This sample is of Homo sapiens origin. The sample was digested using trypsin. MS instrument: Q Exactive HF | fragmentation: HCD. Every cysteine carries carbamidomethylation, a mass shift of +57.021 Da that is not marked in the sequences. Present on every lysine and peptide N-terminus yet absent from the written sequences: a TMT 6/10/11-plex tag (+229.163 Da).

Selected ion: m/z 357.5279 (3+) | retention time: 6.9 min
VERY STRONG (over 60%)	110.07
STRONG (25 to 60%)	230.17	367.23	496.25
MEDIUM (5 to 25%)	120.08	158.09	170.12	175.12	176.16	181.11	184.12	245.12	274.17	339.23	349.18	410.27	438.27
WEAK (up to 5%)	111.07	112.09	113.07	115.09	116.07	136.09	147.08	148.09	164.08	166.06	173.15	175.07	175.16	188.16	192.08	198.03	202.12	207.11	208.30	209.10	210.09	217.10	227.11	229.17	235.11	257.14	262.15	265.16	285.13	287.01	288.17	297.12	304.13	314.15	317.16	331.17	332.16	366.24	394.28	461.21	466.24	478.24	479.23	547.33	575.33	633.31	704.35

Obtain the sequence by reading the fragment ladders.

The precursor has m/z 357.5279 and charge 3+, which gives a neutral mass of 1069.562 Da.

y ladder, read from the C-terminal end, beginning with water plus a proton (19.018):
y1 175.12: +156.10 = R
y2 262.15: +87.03 = S
y3 349.18: +87.03 = S
y4 496.25: +147.07 = F
y5 633.31: +137.06 = H
y6 704.35: +71.04 = A
From the last y ion up to MH+: 366.22 = H with the terminal +229.16

Series: b; read from: N-terminus; start: a proton (1.007):
b1 367.23: +366.22 = H with the terminal +229.16
b2 438.27: +71.04 = A
b3 575.33: +137.06 = H

The match is HAHFSSR (calculated mass 1069.562 Da).

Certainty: 99%
Assigned peaks:
110.07	immonium H
367.23	b_1
230.17	tag ion
496.25	y_4
438.27	b_2
120.08	immonium F
175.12	y_1
339.23	a_1
349.18	y_3
158.09	y_1-NH3
245.12	y_2-NH3
181.11	int. AH-CO
410.27	a_2
184.12	b_1^2
262.15	y_2
209.10	int. AH
478.24	y_4-H2O
332.16	y_3-NH3
257.14	int. HF-CO
479.23	y_4-NH3
207.11	int. FS-CO
285.13	int. HF
633.31	y_5
112.09	immonium R-NH3
704.35	y_6
175.07	int. SS
235.11	int. FS
331.17	y_3-H2O
575.33	b_3
147.08	int. SS-CO
547.33	a_3
217.10	int. FS-H2O
288.17	b_3^2
317.16	y_5^2